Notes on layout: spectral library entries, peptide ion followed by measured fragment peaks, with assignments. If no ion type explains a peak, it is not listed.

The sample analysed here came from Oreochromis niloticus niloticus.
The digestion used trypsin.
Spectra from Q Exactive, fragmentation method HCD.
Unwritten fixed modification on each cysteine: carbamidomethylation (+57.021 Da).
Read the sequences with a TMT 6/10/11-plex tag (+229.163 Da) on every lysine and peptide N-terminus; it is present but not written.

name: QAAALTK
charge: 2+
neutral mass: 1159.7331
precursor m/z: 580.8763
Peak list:
230.171 100% whole tag
330.234 13% a1
358.230 28% b1
376.277 40% y1
429.267 17% b2
477.325 14% y2
500.305 14% b3
571.343 18% b4
590.409 9% y3
661.447 8% y4
684.427 10% b5
732.483 9% y5
803.524 13% y6
P(correct): 99%

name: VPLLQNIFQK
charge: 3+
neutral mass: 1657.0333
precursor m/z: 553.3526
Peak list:
101.071 25% immonium Q
120.081 100% immonium F
230.170 72% whole tag
242.150 6% LQ internal
243.108 10% QN internal
301.243 13% a1
329.238 40% b1
376.275 58% y1
486.324 7% y2-H2O
487.307 12% y2-NH3
504.334 35% y2
511.381 8% a3
539.376 52% b3
651.403 46% y3
652.460 24% b4
780.518 13% b5
878.536 7% y5
894.560 13% b6
P(correct): 99%

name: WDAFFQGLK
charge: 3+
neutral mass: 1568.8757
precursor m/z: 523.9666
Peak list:
101.071 7% immonium Q
120.081 100% immonium F
230.170 14% whole tag
276.134 3% FQ internal
376.275 23% y1
388.254 1% a1
416.249 3% b1
489.359 6% y2
531.276 19% b2
546.381 22% y3
574.319 3% a3
602.313 22% b3
657.413 7% y4-NH3
674.440 3% y4
721.387 7% a4
749.381 18% b4
868.454 1% a5
896.449 3% b5
P(correct): 99%

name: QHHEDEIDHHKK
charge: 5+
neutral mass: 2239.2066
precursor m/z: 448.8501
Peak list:
102.056 6% immonium E
110.072 100% immonium H
230.171 27% whole tag
267.109 3% HE internal
290.869 12% y3+++
316.677 4% b3++
330.235 3% a1
336.556 10% y4+++
358.229 11% b1
367.271 16% y2++
376.277 12% y1
381.199 4% b4++
435.801 24% y3++
438.713 8% b5++
467.295 6% a2
495.290 17% b2
503.234 9% b6++
617.291 6% b8++
P(correct): 99%